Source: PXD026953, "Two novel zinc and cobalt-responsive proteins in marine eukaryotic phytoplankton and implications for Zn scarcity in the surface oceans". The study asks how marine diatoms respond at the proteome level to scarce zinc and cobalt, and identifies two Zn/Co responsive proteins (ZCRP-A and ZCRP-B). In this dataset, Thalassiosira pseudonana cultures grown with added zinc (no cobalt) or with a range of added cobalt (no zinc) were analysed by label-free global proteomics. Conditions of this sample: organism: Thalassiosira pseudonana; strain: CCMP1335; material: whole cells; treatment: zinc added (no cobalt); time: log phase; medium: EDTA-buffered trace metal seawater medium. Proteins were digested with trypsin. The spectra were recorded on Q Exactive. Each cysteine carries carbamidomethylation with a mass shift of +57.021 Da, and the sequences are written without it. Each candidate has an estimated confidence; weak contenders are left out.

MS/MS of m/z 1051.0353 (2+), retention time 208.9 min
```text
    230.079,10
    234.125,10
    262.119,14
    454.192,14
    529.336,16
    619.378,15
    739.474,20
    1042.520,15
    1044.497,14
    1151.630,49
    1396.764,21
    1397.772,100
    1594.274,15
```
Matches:
1) NFINWGFAPAEDPLPLTAK (0.60)
Neutral mass: 2100.056 Da
Interpreted peaks: 234.125 a2+, 262.119 b2+, 529.336 y5+, 739.474 y7+, 1042.520 p-NH3++, 1151.630 y11+